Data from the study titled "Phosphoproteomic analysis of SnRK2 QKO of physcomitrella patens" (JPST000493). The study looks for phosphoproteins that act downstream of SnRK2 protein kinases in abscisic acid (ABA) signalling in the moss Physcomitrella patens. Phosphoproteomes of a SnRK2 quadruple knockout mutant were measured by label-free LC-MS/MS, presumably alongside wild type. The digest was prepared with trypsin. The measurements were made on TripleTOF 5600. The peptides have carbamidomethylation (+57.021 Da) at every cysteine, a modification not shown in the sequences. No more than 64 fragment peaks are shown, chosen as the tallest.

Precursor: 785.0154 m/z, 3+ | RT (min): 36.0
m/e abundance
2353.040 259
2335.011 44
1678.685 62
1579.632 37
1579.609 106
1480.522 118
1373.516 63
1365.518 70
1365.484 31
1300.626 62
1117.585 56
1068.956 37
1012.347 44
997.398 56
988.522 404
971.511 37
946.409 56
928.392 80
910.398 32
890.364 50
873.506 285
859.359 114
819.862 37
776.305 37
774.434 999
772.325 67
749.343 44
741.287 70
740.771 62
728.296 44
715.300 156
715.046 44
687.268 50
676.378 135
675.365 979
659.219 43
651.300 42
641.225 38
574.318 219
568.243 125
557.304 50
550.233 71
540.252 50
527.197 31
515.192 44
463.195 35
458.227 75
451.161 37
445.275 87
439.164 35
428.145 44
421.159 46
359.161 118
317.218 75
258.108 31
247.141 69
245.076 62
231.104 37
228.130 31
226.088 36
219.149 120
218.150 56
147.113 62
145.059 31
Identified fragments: {"145.059": "internal GS", "147.113": "y1", "218.150": "y2", "219.149": "a2", "245.076": "internal ED", "247.141": "b2", "258.108": "internal EQ", "317.218": "y3", "445.275": "y4", "458.227": "internal VTEQ", "574.318": "y5", "675.365": "y6", "774.434": "y7", "873.506": "y8", "971.511": "y9-NH3", "988.522": "y9", "1117.585": "y10", "1365.518": "b12", "1480.522": "b13", "1579.609": "b14", "1678.685": "b15", "2353.040": "p"}
Best candidate: VFSSM[Dioxidation]FGSSCNEDVVTEQVAK (80%)
Precursor neutral mass: 2352.024 Da